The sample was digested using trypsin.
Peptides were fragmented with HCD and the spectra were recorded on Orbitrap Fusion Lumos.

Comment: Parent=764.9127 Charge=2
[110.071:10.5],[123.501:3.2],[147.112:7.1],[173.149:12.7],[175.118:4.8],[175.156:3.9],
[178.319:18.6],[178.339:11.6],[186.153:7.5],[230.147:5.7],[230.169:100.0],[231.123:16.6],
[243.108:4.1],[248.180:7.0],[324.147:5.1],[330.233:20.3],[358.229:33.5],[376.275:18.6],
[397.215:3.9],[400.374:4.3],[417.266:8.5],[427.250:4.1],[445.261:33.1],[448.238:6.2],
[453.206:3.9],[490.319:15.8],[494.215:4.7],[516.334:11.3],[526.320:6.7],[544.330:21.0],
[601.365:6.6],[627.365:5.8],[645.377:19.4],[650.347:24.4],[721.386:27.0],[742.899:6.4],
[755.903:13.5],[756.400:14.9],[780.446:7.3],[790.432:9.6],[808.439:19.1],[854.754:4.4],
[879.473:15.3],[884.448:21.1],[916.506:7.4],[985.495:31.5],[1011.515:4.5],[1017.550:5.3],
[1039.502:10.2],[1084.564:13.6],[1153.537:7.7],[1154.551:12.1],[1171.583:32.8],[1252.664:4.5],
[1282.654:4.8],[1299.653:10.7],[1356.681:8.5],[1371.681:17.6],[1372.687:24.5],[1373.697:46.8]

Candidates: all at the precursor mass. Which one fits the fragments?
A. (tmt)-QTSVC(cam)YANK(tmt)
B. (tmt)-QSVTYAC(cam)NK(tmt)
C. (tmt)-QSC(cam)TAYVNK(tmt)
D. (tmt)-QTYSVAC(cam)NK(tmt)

(tmt)-QSVTYAC(cam)NK(tmt), listed as B. Count of matched b and y ions: 8 for A, 16 for B, 8 for C and 10 for D.

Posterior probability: 0.99
Assignments:
230.169: cleaved tag
330.233: a1
358.229: b1
376.275: y1
417.266: a2
427.250: b2-H2O
445.261: b2
490.319: y2
516.334: a3
526.320: b3-H2O
544.330: b3
627.365: b4-H2O
645.377: b4
650.347: y3
721.386: y4
755.903: p-H2O²⁺
756.400: p-NH3²⁺
780.446: a5
790.432: b5-H2O
808.439: b5
879.473: b6
884.448: y5
985.495: y6
1011.515: a7
1039.502: b7
1084.564: y7
1153.537: b8
1171.583: y8